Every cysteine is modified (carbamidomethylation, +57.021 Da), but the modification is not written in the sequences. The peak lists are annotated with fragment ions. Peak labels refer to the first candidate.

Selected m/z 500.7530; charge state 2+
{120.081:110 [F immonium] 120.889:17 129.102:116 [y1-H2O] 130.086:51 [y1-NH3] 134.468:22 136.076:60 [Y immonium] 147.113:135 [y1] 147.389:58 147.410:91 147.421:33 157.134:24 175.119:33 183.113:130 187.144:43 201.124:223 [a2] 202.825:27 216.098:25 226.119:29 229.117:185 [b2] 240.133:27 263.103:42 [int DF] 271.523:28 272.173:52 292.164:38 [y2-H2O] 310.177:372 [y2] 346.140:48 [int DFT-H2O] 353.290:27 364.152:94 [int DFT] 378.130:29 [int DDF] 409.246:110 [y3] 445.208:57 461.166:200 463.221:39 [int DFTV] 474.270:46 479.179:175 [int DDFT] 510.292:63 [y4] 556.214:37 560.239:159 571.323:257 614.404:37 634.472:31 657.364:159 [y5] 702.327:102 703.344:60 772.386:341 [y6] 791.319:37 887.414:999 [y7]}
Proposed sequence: IDDFTVYK
Confidence: secure
Modifications: none
Calculated monoisotopic mass: 999.4913 Da
Mass error: +0.1 ppm
Bonds covered: 7 of 7
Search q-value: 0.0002
Measured neutral mass: 999.491 Da
Order not shown by the fragments: none

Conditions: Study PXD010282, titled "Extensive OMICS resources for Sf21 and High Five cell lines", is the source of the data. Organisms in this study: Spodoptera frugiperda and Trichoplusia ni. Conditions of this sample: strain: High Five; material: cells; extract: tryptic peptides, high pH reversed-phase prefractionated; method: MaxQuant Andromeda peak list, HCD FTMS. The sample was digested using trypsin. Fragment peaks have been charge-reduced to 1+ wherever their charge could be determined.